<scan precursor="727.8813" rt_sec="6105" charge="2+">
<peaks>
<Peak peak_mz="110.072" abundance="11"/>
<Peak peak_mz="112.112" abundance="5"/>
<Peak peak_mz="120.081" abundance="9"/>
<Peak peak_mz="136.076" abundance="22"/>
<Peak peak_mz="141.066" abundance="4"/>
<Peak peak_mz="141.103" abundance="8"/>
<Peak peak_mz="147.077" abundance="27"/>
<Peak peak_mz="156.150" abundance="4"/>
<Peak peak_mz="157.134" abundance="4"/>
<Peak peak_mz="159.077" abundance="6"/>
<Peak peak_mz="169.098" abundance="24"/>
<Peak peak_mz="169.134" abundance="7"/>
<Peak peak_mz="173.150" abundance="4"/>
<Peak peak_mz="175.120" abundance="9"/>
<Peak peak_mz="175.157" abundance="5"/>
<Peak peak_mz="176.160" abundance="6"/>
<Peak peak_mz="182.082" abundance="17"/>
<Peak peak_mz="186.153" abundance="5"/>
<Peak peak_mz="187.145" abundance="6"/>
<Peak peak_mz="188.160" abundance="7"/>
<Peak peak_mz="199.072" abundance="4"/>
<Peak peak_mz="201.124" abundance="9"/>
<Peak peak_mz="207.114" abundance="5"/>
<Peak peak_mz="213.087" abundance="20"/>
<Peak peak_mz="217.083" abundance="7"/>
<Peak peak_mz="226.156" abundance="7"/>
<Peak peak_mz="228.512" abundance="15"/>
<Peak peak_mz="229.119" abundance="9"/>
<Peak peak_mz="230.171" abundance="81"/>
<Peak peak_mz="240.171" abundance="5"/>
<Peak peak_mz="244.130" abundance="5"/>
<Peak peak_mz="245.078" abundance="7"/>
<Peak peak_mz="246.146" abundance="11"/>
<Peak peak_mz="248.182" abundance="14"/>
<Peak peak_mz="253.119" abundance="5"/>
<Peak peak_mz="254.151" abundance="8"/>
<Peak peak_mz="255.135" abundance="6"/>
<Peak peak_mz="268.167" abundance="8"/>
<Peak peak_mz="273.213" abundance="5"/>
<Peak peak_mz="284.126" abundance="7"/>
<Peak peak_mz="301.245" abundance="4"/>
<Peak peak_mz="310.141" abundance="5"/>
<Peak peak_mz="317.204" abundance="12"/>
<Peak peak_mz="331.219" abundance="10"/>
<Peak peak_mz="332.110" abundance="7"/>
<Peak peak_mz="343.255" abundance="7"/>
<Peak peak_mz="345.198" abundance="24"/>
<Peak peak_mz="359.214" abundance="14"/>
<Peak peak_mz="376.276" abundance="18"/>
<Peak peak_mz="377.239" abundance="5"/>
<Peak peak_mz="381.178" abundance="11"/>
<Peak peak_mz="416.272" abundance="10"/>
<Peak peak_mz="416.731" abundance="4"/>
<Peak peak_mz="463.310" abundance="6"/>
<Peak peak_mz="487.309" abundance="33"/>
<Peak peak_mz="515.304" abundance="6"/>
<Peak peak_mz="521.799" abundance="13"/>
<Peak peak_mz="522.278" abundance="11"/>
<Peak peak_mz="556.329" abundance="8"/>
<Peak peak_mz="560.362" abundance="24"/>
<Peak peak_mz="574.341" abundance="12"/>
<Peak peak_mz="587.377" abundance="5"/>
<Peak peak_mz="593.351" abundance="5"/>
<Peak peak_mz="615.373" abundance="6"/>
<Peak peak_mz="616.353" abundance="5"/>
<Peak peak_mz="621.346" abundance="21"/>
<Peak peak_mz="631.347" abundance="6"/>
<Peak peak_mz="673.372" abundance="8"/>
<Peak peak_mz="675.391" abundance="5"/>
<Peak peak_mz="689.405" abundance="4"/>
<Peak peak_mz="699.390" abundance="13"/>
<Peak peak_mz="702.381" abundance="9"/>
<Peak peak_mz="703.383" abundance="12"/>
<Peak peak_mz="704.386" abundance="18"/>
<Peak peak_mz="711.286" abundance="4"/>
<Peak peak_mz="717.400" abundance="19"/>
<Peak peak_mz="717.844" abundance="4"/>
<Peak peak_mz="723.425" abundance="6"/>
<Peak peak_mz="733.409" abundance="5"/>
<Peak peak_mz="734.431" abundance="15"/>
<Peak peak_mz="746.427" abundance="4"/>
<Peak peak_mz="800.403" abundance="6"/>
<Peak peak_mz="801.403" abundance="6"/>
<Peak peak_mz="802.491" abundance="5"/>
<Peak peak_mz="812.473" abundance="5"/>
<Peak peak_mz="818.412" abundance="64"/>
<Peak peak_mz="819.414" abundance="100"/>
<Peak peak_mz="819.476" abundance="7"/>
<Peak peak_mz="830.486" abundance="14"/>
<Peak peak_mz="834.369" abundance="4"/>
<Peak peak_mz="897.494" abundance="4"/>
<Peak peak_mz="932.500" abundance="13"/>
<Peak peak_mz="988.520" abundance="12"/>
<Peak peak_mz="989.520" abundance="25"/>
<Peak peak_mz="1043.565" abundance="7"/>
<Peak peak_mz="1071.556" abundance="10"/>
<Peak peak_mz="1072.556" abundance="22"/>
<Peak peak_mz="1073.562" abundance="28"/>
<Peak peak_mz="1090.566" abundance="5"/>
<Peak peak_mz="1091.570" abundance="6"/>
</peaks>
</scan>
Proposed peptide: [+229.1629]-SVASEDLGTIAY (confidence 0.99)
Molecular formula: C61[13C]4H104N13[15N]O23
Theoretical neutral mass: 1453.7503 Da
Intensity explained: 26%
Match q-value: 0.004
Source protein: ATP-dependent 6-phosphofructokinase subunit alpha (PFK1, P16861)
Position in protein: 666-677
Protein's organism: Saccharomyces cerevisiae
Neutral mass: 1453.748 Da
Explained peaks: y1 at 182.08, y2 at 253.12, b1 at 317.20, b2 at 416.27, b3 at 487.31, b4 at 574.34, b5 at 703.38, b6 at 818.41, b8 at 988.52, b4-H2O at 556.33, b6-H2O at 800.40, b9-H2O at 1071.56, a5 at 675.39, Y immonium at 136.08, tag ion at 230.17

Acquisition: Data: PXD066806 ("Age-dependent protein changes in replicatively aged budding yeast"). Material from Saccharomyces cerevisiae was analysed. The sample: strain: BY4743 (diploid); material: isolated nuclei. Digestion protease: trypsin. Analysis was carried out on Q Exactive.